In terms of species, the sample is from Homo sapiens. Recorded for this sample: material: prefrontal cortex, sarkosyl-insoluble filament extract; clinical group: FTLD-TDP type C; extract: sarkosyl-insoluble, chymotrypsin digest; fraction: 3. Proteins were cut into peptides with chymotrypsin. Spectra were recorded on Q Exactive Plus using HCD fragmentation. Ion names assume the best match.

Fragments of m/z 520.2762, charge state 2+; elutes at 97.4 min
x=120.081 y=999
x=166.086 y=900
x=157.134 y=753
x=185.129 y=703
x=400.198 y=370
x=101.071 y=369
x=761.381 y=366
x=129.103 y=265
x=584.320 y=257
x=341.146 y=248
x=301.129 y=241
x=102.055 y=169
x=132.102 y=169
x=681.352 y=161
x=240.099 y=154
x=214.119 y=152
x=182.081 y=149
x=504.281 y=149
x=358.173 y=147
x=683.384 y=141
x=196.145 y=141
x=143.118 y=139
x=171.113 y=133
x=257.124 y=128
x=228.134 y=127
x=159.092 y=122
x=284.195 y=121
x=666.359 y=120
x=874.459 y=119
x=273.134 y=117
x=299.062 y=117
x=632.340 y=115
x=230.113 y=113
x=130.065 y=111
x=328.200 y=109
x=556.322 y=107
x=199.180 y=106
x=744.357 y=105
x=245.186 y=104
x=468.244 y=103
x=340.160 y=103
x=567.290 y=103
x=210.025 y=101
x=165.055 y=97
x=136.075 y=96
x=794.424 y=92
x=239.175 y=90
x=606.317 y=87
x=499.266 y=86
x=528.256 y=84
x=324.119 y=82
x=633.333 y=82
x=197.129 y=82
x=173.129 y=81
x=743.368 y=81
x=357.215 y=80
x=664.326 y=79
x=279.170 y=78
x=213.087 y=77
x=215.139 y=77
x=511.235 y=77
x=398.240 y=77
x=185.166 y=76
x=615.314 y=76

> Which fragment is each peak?
166.09 is y1; 279.17 is y2; 357.22 is b3; 504.28 is b4; 632.34 is b5; 761.38 is b6; 874.46 is b7; 615.31 is b5-NH3; 743.37 is b6-H2O; 744.36 is b6-NH3; 101.07 is immonium Q; 102.06 is immonium E; 120.08 is immonium F

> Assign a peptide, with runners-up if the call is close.
#1 KDIFQEIF (confidence 99%)

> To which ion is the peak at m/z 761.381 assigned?
You are looking at b6 at m/z 761.381, which corresponds to the first 6 residues (KDIFQE), charge 1+.

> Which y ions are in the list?
y1 and y2.

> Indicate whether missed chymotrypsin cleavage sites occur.
Missed cleavage count: 1; located after F4.